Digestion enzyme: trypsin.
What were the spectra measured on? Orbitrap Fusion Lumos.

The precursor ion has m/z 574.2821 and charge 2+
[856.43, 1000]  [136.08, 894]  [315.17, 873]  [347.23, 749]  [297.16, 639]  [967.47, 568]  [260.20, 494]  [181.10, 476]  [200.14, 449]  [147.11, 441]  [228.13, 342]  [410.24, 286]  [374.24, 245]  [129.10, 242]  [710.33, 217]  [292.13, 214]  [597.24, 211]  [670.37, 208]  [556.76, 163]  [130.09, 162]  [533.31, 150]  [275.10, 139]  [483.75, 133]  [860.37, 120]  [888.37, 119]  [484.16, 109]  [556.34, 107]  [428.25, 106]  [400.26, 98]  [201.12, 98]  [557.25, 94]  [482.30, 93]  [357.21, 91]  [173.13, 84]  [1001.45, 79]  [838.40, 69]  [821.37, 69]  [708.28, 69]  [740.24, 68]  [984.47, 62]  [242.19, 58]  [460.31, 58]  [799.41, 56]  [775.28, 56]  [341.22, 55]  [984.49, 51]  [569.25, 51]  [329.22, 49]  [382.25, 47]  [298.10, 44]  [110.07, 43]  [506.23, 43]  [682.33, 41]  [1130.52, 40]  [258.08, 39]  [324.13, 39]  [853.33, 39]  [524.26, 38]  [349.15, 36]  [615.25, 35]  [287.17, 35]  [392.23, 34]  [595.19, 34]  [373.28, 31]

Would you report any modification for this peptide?
Yes. Modification(s): carbamidomethylation on C6.

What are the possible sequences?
{"YQGEHC(+57.02)LLK": "very strong"}

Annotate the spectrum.
- 147.11: y1
- 260.20: y2
- 373.28: y3
- 533.31: y4
- 670.37: y5
- 799.41: y6
- 856.43: y7
- 984.49: y8
- 292.13: b2
- 349.15: b3
- 615.25: b5
- 775.28: b6
- 888.37: b7
- 1001.45: b8
- 129.10: y1-H2O
- 130.09: y1-NH3
- 242.19: y2-H2O
- 967.47: y8-NH3
- 483.75: y8-H2O++
- 275.10: b2-NH3
- 597.24: b5-H2O
- 860.37: a7
- 298.10: internal-HC(+57.02)
- 324.13: internal-GEH
- 484.16: internal-GEHC(+57.02)
- 524.26: internal-HC(+57.02)LL
- 110.07: imm(H)
- 136.08: imm(Y)

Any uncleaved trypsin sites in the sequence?
No, none.